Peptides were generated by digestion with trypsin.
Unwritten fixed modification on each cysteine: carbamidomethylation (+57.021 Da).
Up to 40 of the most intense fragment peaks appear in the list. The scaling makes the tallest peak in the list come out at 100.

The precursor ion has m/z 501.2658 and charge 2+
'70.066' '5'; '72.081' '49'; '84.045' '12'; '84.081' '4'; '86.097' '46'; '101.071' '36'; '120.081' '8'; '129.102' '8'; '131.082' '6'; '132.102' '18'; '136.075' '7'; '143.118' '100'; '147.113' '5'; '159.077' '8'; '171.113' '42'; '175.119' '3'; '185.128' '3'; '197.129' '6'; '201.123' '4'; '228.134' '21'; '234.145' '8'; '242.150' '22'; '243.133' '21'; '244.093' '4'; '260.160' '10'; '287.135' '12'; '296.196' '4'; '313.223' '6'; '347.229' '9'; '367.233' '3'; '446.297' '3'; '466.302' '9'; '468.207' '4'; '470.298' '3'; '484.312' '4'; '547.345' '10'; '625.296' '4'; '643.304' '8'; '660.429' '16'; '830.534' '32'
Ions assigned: y1+ +L = 132.102; y2+ +Q = 260.160; b2+ +SA = 159.077; b3+ +Q = 287.135; b7+ = 643.304; y2-H2O+ = 242.150; y2-NH3+ = 243.133; b7-H2O+ = 625.296; a2+ = 131.082; int(GDA) = 244.093; Imm-V = 72.081; Imm-Q-NH3 = 84.045; Imm-L/I = 86.097; Imm-Q = 101.071
Proposed peptide: SAQLGDAVQL
Confidence: 99%
Modifications: none
Molecular formula: C42H72N12O16
Precursor error: -1.9 ppm
Intensity explained: 44%
Cleavages seen: 5 of 9
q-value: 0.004
Cleavage: one end was not made by the enzyme
Stretches of unproven order: S1-A2, L4-A7